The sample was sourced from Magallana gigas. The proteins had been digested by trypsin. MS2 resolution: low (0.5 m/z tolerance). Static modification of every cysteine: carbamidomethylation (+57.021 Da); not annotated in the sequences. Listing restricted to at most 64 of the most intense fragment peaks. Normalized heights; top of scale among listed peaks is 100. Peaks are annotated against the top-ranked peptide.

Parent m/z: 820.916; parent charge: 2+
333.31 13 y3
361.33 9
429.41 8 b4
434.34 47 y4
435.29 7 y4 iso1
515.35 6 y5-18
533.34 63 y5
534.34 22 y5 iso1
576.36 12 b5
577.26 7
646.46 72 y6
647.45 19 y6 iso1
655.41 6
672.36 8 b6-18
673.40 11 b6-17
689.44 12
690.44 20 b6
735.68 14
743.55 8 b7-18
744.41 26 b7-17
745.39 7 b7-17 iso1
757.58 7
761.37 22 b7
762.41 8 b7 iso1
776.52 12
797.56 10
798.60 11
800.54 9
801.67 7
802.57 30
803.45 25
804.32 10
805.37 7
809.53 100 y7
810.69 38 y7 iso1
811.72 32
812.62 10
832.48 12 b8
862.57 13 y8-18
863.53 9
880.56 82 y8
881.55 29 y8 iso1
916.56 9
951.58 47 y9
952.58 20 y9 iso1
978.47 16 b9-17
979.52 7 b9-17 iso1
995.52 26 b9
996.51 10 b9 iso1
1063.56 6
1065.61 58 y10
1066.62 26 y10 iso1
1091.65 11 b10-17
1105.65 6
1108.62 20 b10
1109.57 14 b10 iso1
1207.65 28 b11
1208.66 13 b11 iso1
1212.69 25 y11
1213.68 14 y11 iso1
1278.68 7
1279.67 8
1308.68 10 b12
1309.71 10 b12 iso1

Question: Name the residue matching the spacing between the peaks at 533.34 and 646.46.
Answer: The gap comes to 113.12. The residue that fits is leucine or isoleucine (L/I), residue mass 113.08.

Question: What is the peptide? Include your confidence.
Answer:
  LADEFNAAYIVTGTR - 99%

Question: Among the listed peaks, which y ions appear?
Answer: y3, y4, y5, y6, y7, y8, y9, y10 and y11.

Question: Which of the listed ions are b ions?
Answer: b4, b5, b6, b7, b8, b9, b10, b11 and b12.

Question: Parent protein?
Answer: Stress response protein nhaX (CGI_10005974, K1QG28), residues 122 to 136 (other genes whose proteins hold it: 3).

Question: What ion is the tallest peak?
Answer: m/z: 809.53 | Ion: y7 | Description: the last 7 residues (YIVTGTR), charge 1+